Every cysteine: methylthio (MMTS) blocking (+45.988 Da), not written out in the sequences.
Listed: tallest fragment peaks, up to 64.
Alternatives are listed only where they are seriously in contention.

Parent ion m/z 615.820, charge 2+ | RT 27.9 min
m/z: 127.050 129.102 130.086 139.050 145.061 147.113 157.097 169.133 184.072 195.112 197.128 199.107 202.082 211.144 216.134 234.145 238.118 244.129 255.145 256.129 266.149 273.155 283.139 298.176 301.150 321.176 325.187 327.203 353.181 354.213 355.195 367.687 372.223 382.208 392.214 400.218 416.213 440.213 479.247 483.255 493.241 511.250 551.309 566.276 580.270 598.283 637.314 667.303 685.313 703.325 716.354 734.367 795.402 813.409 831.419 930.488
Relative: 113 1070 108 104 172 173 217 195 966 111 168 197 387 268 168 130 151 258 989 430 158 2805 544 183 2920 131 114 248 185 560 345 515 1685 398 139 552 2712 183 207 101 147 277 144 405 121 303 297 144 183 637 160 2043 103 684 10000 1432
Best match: GSGVVPPASSASSK
Certainty: 99%
PTMs: none
Elemental formula: C51H87N15O20
Calculated monoisotopic mass: 1229.6252 Da
Backbone bonds with an ion: 12 of 13
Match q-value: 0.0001
Protein match: Coatomer subunit beta (AXG93_369s1130, A0A176VSJ2)
Measured neutral mass: 1229.625 Da
Residues the ladder does not order: G1-S2
Identified fragments: b2-H2O+ = 127.050, y1-H2O+ = 129.102, y1-NH3+ = 130.086, b2+ = 145.061, y1+ = 147.113, internal-GV = 157.097, internal-VP-CO = 169.133, b3-H2O+ = 184.072, internal-PP = 195.112, internal-VP = 197.128, b3+ = 202.082, y2-H2O+ = 216.134, y2+ = 234.145, internal-PAS-H2O = 238.118, internal-SGV = 244.129, internal-PAS = 256.129, internal-PPA = 266.149, a4+ = 273.155, b4-H2O+ = 283.139, b4+ = 301.150, y3+ = 321.176, internal-PPAS = 353.181, y8++ = 367.687, a5+ = 372.223, b5-H2O+ = 382.208, y4+ = 392.214, b5+ = 400.218, y9++ = 416.213, internal-PPASS = 440.213, y5+ = 479.247, internal-PPASSA = 511.250, y6+ = 566.276, y7+ = 637.314, y8-H2O+ = 716.354, y8+ = 734.367, y9-H2O+ = 813.409, y9+ = 831.419, y10+ = 930.488

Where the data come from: Organism(s): Marchantia polymorpha. Proteolytic enzyme: trypsin. Instrument: Orbitrap Exploris 480 (fragmentation by HCD).